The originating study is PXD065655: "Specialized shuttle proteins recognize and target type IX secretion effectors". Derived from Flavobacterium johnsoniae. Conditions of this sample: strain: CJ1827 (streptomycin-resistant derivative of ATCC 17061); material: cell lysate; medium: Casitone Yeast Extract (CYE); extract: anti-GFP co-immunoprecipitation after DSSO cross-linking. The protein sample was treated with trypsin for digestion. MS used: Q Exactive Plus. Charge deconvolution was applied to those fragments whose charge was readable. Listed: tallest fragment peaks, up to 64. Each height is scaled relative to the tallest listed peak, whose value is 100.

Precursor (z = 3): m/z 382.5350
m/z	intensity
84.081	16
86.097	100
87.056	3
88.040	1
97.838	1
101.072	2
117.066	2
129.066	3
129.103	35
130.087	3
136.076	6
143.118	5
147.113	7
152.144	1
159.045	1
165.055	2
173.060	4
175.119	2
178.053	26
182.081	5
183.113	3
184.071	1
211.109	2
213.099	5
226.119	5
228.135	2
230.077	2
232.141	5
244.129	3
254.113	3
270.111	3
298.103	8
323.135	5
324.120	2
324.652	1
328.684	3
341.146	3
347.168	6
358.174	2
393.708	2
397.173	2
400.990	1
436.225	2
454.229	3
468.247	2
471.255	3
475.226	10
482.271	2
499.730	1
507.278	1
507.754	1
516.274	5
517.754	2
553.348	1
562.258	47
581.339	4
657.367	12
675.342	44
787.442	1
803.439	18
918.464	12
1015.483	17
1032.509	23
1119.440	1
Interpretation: INDKLSQD[+57.0215]R
Estimated probability: 0.70
Competing matches: something unlisted - 0.30
Fragment matches:
imm K-NH3	84.081
imm L/I	86.097
imm N	87.056
imm D	88.040
imm Q	101.072
y(1)	175.119
b(2)-NH3	211.109
b(2)	228.135
ND internal	230.077
DK internal	244.129
y(2)	347.168
NDK internal	358.174
y(6)-NH3^2	393.708
b(4)-NH3	454.229
b(4)	471.255
y(3)	475.226
y(8)-H2O^2	507.754
y(4)	562.258
y(5)	675.342
y(6)	803.439
y(7)	918.464
y(8)-NH3	1015.483
y(8)	1032.509